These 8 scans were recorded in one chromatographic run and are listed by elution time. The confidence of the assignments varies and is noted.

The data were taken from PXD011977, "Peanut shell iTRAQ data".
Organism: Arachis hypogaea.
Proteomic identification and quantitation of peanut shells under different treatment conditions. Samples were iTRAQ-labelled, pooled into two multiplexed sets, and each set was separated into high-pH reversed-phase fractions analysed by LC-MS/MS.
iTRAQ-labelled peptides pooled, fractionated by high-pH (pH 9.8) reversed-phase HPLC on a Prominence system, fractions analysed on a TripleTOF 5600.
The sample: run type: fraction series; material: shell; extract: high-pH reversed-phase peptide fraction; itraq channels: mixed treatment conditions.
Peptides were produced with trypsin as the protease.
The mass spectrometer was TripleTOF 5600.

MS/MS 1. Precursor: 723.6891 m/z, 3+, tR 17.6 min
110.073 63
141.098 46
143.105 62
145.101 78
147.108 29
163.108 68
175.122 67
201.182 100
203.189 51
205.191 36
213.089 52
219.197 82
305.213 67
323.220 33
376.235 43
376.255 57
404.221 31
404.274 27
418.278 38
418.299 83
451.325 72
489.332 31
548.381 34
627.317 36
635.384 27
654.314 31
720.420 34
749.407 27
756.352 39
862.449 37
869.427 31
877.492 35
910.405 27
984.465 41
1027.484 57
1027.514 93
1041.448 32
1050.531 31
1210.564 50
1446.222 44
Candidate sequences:
1. [+304.2054]-ALGDSNPPEIDEDLHSR 99%
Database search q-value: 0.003; Specificity: one end was not made by the enzyme; Residues whose order the peaks leave open: G3-N6, P8-E9, I10-D11, D13-S16
Annotation: 110.073: imm. H; 175.122: y1; 305.213: whole tag; 376.255: b1; 489.332: b2; 627.317: y5; 654.314: y11++; 756.352: y6; 862.449: b6; 984.465: y8; 1210.564: y10

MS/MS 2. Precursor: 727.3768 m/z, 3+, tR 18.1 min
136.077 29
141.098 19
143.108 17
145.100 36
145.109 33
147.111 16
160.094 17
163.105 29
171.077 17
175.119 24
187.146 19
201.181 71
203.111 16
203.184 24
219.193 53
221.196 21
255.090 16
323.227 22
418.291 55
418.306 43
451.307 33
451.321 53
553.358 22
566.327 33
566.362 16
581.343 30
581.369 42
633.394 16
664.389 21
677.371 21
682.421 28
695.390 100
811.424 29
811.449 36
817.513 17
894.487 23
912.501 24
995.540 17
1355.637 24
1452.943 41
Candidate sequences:
1. [+304.2054]-LYTETTDGSNIETK[+304.2054] 85%
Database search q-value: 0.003; Specificity: one end was not made by the enzyme; Residues whose order the peaks leave open: T6-T13
Annotation: 136.077: imm. Y; 418.291: b1; 451.321: y1; 553.358: a2; 581.369: b2; 664.389: b3-H2O; 682.421: b3; 811.449: b4; 894.487: b5-H2O; 912.501: b5; 995.540: b6-H2O

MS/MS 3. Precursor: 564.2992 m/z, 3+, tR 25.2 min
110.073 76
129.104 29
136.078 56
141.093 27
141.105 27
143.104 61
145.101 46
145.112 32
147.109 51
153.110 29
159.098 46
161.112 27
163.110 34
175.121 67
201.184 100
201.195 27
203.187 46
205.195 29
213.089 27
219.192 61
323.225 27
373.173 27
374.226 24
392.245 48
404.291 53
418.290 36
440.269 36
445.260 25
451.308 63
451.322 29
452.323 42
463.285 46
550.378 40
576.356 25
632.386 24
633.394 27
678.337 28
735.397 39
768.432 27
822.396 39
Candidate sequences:
1. [+304.2054]-SATFGVSGDGFIAR picked at isotope +2 50%
Annotation: 175.121: y1; 392.245: b1; 463.285: b2; 735.397: y7; 768.432: b5; 822.396: y8

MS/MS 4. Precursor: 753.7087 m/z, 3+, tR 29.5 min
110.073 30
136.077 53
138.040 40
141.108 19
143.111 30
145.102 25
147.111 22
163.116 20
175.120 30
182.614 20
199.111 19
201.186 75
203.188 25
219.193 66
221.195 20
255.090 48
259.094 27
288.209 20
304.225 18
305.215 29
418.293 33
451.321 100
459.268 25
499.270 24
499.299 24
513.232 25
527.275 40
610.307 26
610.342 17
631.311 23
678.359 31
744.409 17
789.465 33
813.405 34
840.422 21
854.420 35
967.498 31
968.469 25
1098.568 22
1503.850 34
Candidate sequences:
1. [+304.2054]-NNSGYQMIEQPGAIYLR picked at isotope +1 55%
2. [+304.2054]-NNSGYQMIEQ[+0.9840]PGAIYLR 15%
The 1 Da shift has two readings: isotope or deamidation.
Annotation (first sequence): 136.077: imm. Y; 175.120: y1; 305.215: whole tag; 459.268: y8++; 789.465: y7; 840.422: b5

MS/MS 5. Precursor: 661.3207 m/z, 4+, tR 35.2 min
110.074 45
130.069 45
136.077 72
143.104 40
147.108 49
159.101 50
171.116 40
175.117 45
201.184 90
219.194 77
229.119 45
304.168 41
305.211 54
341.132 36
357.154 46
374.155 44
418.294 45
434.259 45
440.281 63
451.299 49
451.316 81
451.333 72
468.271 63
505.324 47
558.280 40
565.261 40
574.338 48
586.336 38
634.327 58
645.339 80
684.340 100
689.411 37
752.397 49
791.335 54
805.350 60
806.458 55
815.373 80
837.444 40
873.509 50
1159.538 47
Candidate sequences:
1. [+304.2054]-YSEMIINPETPAWC[+57.0215]SPTGQR picked at isotope +1 60%
2. [+304.2054]-YSEMIIN[+0.9840]PETPAWC[+57.0215]SPTGQR 5%
The 1 Da shift has two readings: isotope or deamidation.
Annotation (first sequence): 136.077: imm. Y; 175.117: y1; 305.211: whole tag; 440.281: a1; 468.271: b1; 645.339: y6; 684.340: b3; 805.350: y7; 815.373: b4; 1159.538: y10

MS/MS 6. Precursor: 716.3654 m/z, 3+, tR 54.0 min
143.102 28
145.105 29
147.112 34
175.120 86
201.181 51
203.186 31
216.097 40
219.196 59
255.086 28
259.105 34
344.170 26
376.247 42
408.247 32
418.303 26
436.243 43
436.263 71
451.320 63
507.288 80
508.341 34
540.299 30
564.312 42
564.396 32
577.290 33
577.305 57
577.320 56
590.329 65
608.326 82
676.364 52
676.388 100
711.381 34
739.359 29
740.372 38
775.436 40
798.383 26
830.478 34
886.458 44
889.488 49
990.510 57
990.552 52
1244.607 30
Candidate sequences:
1. [+304.2054]-MATMFN[+0.9840]GVTNVVAMSLR 50%
2. [+304.2054]-MATMFNGVTNVVAMSLR picked at isotope +1 40%
The 1 Da shift has two readings: isotope or deamidation.
Annotation (first sequence): 175.120: y1; 436.243: y8-H2O++; 436.263: b1; 507.288: b2; 577.320: y5; 590.329: b3-H2O; 608.326: b3; 676.388: y6; 775.436: y7; 886.458: b5; 889.488: y8; 990.552: y9; 1244.607: y12-NH3

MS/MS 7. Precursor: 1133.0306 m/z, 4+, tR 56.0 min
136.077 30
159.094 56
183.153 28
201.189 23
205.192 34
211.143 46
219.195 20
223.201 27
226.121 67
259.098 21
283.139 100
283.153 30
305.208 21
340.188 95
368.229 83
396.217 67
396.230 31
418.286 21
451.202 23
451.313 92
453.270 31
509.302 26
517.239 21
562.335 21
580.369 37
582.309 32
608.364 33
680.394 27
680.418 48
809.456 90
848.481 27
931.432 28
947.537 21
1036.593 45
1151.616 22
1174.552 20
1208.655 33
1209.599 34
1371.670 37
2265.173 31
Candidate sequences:
1. IVPQGIPLEIEFSDENPLEC[+57.0215]ASSSEWMVYGDNIETQK[+304.2054] 60%
Annotation: 136.077: imm. Y; 159.094: imm. W; 283.139: int. PQG; 305.208: whole tag; 396.230: y4-H2O++; 451.313: y1; 453.270: y5-NH3++; 562.335: y2-NH3; 582.309: int. PLEIE; 608.364: b6; 680.418: y3; 809.456: y4; 947.537: b9; 1036.593: y6; 1151.616: y7; 1208.655: y8; 1371.670: y9

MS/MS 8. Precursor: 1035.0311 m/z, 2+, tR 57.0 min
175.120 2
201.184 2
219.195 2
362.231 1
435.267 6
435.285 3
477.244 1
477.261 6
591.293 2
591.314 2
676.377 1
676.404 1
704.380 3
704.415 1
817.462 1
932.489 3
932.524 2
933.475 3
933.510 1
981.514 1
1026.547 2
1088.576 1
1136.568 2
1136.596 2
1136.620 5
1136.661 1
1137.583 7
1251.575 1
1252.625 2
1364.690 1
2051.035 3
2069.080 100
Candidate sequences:
1. [+304.2054]-GDNLIDGVSETLDFLR picked at isotope +1 80%
Annotation: 175.120: y1; 362.231: b1; 435.267: y3; 477.261: b2; 591.293: b3; 704.380: b4; 817.462: b5; 932.489: b6; 1088.576: b8; 1136.596: y10; 1364.690: y12